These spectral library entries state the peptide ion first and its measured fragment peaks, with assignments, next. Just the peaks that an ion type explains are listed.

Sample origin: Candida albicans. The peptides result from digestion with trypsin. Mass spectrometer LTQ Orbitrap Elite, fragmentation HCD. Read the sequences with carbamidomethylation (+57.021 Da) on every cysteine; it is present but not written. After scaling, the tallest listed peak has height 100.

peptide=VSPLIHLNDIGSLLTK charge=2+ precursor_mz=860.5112
110.072 90 imm(H)
129.103 73 y1-18
130.087 37 y1-17
147.114 76 y1
159.114 15 a2
169.098 24 b2-18
173.130 14 internal-SL-28
183.150 56 internal-PL-28
185.093 17 internal-SP
187.109 14 b2
197.130 17 internal-LT-18
201.125 29 internal-SL
211.145 100 internal-PL
215.140 21 internal-LT
227.176 15 internal-LI
230.151 19 y2-18
248.162 86 y2
251.152 34 internal-IH
256.167 15 a3
266.151 39 b3-18
284.162 29 b3
298.178 32 internal-SPL
324.230 38 internal-PLI
361.247 29 y3
369.252 34 a4
397.247 52 b4
461.290 15 internal-PLIH
510.333 22 b5
605.847 52 y11^2+
618.387 23 y6
647.396 22 b6
662.390 20 y12^2+
731.472 29 y7
760.480 17 b7
767.460 77 y14^2+
810.972 16 y15^2+
811.479 21 y15^2+ isotope
846.507 14 y8
852.001 16 prec-17^2+
960.541 44 y9
1073.630 51 y10
1210.689 92 y11
1323.775 20 y12
Confidence in the match: 99%

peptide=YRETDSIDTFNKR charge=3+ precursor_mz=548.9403
102.056 9 imm(E)
112.088 8 imm(R-17)
120.082 61 imm(F)
136.077 64 imm(Y)
158.093 11 y1-17
173.129 19 internal-SI-28
175.120 75 y1
201.124 11 internal-SI
229.118 7 internal-ID
282.668 10 y4^2+
303.148 10 b2-17
303.216 10 y2
333.191 23 y5^2+
367.660 8 b6-18^2+
376.667 11 b6^2+
390.708 11 y6^2+
400.234 7 y3-17
417.261 33 y3
564.329 38 y4
665.294 60 b5
665.384 47 y5
724.328 9 a6
734.312 30 b6-18
752.325 100 b6
762.395 17 y6-18
780.405 91 y6
837.413 10 a7
865.409 10 b7
980.435 22 b8
Confidence in the match: 99%

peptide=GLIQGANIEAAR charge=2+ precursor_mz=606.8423
101.072 14 imm(Q)
143.119 32 a2
171.114 24 b2
175.120 37 y1
284.198 11 b3
317.195 14 y3
446.239 22 y4
456.240 22 y9-18^2+
559.322 11 y5
673.367 19 y6
744.402 19 y7
801.426 100 y8
912.458 19 y9-17
929.485 55 y9
Confidence in the match: 99%